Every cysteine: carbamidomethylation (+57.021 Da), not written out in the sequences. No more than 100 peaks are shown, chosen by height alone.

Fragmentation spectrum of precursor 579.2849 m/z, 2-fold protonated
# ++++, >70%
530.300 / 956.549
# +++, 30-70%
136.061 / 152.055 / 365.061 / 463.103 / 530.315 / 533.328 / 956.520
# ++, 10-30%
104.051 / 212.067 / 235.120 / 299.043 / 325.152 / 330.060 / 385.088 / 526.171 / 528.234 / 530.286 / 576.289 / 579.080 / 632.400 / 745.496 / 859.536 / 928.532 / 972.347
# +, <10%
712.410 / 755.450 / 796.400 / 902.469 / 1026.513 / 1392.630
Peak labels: {"533.328": "y5", "632.400": "y6", "745.496": "y7", "859.536": "y8", "1026.513": "y9", "299.043": "b2", "526.171": "b4", "928.532": "y9-H3PO4", "385.088": "a3", "530.300": "prec-H3PO4++", "104.051": "imm M"}
ID: MS(+79.97)NLVTSVVK (0.99)
Modifications: phosphorylation on S2; Molecular formula: C46H85N12O18PS; Mass error: -0.9 ppm; Intensity explained: 37%; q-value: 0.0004; From protein: Ribosome-binding factor A (rbfA, P0A7G4); Position in protein: 109-118; Precursor neutral mass: 1156.555 Da

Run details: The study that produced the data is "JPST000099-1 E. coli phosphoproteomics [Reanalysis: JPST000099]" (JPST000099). The sample was taken from Escherichia coli. Sample conditions: extract: phosphopeptide enrichment. Proteins were cut into peptides with trypsin. The experiment used TripleTOF 5600 as its mass spectrometer.